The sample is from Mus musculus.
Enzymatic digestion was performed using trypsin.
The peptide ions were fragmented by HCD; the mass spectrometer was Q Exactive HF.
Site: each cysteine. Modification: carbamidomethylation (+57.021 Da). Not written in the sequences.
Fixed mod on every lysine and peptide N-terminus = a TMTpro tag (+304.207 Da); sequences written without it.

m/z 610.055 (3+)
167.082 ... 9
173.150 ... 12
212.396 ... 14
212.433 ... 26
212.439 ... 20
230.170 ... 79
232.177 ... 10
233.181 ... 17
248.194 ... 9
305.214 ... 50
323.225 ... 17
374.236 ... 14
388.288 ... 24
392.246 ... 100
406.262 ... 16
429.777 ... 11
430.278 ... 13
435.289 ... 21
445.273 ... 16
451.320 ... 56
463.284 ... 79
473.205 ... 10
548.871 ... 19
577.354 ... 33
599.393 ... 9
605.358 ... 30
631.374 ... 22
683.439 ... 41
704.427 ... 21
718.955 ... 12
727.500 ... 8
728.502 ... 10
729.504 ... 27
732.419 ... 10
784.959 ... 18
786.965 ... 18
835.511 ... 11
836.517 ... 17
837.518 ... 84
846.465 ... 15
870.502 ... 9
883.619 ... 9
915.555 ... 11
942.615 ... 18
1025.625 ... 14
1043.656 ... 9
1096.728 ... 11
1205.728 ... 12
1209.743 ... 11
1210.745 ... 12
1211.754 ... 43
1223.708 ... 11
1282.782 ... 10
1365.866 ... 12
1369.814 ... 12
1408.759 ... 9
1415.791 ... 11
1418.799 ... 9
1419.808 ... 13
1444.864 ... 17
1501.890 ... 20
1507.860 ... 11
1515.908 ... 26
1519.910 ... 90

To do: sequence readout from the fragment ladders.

The precursor ion at m/z 610.055 carries charge 3+, so its neutral mass is 1827.143 Da.

y series, C-terminal residue first, counted from water plus a proton (19.018):
y1 451.320: +432.302 = K(+304.21)
y2 883.619: +432.299 = K(+304.21)
y(n) 1096.728: +213.109 = a gap consistent with G + R, or N + V
y(n) 1365.866: +269.138 = residues left unassigned
Remainder from the last y ion to MH+: 462.28 = a gap consistent with A + S, or G + T, after taking off the terminal +304.21

b ions in order from the N-terminus, measured from a proton (1.007):
b1 392.246: +391.239 = S with the terminal +304.21
b2 463.284: +71.038 = A
b4 631.374: +168.090 = a gap consistent with A + P
b5 732.419: +101.045 = T
b(n) 846.465: +114.046 = tentatively N, or G + G
Last b ion to whole peptide (MH+, less water): 963.67 = residues left unassigned

From b 846.465, y 883.619 and the neutral mass: 99.07 = V

These steps get as far as SA<gap 168.090>T<gap 114.046>VKK, leaving the gaps open.

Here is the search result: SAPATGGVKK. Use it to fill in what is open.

- PA: calculated 168.090, observed 168.090
- GG: calculated 114.043, observed 114.046
Peptide mass: 1827.140 Da (calculated).

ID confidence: confident, 99%
Annotation: 392.246: b1, 463.284: b2, 451.320: y1, 305.214: cleaved tag, 683.439: y8 2+, 631.374: b4, 435.289: a2, 704.427: a5, 548.871: y5 2+, 445.273: b2-H2O, 846.465: b7, 1365.866: y8, 718.955: y9 2+, 1096.728: y5, 732.419: b5, 883.619: y2, 599.393: y6 2+